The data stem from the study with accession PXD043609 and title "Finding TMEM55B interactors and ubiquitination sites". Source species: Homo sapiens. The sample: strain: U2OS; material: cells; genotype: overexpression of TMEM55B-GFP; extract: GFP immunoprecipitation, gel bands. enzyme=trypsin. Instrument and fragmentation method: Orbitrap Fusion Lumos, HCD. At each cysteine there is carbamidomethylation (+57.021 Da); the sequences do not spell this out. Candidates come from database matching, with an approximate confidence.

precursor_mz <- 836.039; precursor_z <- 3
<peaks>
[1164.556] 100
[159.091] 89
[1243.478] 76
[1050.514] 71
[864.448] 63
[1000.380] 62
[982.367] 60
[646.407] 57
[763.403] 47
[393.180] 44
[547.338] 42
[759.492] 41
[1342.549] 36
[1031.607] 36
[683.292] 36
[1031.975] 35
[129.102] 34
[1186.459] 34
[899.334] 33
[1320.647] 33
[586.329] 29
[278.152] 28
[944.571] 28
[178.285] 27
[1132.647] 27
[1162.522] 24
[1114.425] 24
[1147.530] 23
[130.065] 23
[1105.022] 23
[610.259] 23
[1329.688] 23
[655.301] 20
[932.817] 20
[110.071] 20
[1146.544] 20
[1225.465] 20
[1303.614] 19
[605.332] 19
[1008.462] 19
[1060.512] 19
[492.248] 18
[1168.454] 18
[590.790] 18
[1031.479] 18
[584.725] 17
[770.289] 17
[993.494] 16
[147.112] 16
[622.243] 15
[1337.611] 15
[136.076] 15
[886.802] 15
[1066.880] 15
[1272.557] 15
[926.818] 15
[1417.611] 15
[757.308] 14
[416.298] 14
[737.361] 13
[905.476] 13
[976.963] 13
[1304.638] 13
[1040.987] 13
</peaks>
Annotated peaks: [(147.112, "y1 +K"), (278.152, "y2 +M"), (393.180, "y3 +D"), (492.248, "y4 +V"), (605.332, "y5 +L"), (763.403, "y7 +GT"), (864.448, "y8 +T"), (993.494, "y9 +E"), (1050.514, "y10 +G"), (1164.556, "y11 +N"), (1320.647, "y13 +GV"), (610.259, "b5"), (770.289, "b6 +C"), (899.334, "b7 +E"), (1000.380, "b8 +T"), (1186.459, "b9 +W"), (1243.478, "b10 +G"), (622.243, "b10++"), (1342.549, "b11 +V"), (757.308, "b13++ +NG"), (129.102, "y1-H2O"), (1146.544, "y11-H2O"), (1147.530, "y11-NH3"), (1303.614, "y13-NH3"), (982.367, "b8-H2O"), (1168.454, "b9-H2O"), (584.725, "b9-H2O++"), (1225.465, "b10-H2O"), (110.071, "immonium H"), (159.091, "immonium W")]
Suggested sequence: HTQENCETWGVNGETGTLVDMK (99%)
Mods: only the fixed ones
Formula: C103H160N30O39S2
Calculated monoisotopic mass: 2505.0900 Da
Cleavages seen: 16 of 21
Protein: T-complex protein 1 subunit gamma (CCT3, P49368)
Species: Homo sapiens
Measured neutral mass: 2505.095 Da
Order not shown by the fragments: H1-N5, G16-T17